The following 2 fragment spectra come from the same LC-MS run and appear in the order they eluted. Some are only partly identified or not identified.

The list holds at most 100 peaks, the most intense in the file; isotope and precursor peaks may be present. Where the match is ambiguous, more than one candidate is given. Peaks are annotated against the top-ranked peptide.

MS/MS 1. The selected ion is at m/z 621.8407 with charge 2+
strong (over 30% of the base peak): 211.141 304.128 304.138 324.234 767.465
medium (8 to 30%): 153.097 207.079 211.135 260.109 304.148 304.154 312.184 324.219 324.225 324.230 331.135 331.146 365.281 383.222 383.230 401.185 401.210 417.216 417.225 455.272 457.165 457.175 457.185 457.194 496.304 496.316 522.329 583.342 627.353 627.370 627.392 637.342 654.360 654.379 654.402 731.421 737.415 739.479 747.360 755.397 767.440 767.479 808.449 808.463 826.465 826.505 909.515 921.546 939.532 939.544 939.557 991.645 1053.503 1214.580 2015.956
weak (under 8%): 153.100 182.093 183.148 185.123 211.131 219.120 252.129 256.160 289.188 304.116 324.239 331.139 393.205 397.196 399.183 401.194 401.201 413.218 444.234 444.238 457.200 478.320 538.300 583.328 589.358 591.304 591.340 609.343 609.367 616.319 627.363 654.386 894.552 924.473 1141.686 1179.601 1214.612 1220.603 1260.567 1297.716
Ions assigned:
| m/z | ion |
|---|---|
| 207.079 | y2 |
| 304.128 | y3 |
| 417.216 | y4 |
| 616.319 | y6 |
| 747.360 | y7 |
| 383.230 | b4 |
| 496.316 | b5 |
| 627.353 | b6 |
| 755.397 | b7 |
| 826.465 | b8 |
| 939.532 | b9 |
| 252.129 | b3-H2O |
| 478.320 | b5-H2O |
| 609.343 | b6-H2O |
| 737.415 | b7-H2O |
| 808.449 | b8-H2O |
| 921.546 | b9-H2O |
| 324.230 | internal-PLL |
| 331.146 | internal-MQA |
| 413.218 | internal-ALPM |
| 444.234 | internal-LMQA |
| 455.272 | internal-PLLM |
| 583.328 | internal-PLLMQ |
| 654.360 | internal-PLLMQA |
Leading candidate: ATPLLMQALPMG
Confidence in the match: 98%

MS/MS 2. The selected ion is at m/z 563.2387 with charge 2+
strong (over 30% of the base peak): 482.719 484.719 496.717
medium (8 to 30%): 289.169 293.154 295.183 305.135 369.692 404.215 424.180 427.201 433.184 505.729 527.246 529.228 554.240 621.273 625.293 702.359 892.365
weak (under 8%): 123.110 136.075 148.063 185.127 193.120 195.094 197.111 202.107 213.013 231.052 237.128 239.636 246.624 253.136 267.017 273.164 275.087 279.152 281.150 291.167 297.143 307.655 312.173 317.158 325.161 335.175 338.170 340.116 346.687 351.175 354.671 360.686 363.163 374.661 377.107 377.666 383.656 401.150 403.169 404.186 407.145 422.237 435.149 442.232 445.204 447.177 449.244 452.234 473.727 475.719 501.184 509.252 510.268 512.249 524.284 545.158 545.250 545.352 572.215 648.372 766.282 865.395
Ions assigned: none made
Leading candidate: unassigned

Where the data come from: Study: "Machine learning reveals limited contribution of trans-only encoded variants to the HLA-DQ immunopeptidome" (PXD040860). The analysed material came from Homo sapiens. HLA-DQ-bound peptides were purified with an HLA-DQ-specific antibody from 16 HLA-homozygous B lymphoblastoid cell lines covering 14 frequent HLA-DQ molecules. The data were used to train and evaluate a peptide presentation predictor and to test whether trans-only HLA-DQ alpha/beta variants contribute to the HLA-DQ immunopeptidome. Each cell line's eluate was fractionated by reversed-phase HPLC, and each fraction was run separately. The peptides were not produced by a protease digestion step. Instrument for these spectra: TripleTOF 5600.